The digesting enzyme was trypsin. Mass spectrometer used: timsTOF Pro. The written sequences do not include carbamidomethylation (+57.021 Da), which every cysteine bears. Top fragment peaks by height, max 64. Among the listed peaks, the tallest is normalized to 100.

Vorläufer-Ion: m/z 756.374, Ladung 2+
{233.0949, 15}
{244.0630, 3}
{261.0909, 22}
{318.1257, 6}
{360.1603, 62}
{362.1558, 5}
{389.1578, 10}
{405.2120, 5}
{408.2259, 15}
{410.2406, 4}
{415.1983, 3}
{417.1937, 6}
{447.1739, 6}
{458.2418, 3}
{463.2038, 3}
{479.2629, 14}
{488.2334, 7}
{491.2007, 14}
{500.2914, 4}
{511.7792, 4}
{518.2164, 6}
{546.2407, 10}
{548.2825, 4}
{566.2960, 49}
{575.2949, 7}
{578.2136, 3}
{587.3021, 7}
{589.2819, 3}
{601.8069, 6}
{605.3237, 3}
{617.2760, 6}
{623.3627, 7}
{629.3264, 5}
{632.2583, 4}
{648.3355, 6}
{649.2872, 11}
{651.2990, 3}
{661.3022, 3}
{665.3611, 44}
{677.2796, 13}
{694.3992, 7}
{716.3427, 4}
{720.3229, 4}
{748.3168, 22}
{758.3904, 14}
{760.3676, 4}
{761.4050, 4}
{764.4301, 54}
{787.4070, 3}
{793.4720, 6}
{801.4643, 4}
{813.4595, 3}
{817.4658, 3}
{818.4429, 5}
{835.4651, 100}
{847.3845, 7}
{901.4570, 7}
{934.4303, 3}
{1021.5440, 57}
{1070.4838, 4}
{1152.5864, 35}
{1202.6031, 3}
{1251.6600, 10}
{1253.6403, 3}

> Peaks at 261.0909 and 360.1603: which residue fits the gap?
Between the peaks lies a gap of 99.0694, matching valine (V), for which the residue mass is 99.0684.

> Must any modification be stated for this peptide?
No, none to report.

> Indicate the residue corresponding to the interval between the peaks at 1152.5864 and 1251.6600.
Spacing 99.0736 -> valine (V), residue mass 99.0684.

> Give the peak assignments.
a2+ 233.09
b2+ 261.09
internal MW 318.13
b3+ 360.16
internal VSAF 405.21
y3+ 408.23
internal VMW 417.19
a4+ 463.20
y4+ 479.26
internal VMWA 488.23
b4+ 491.20
internal EVMW 546.24
y5-H2O+ 548.28
y5+ 566.30
y6-NH3+ 648.34
a5+ 649.29
y6+ 665.36
b5+ 677.28
a6+ 720.32
b6+ 748.32
y7+ 764.43
y8-H2O+ 817.47
y8-NH3+ 818.44
y8+ 835.47
b7+ 847.38
y9+ 1021.54
y10+ 1152.59
y11+ 1251.66

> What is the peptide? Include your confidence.
MEVMWAVVSAFNK, probability 0.99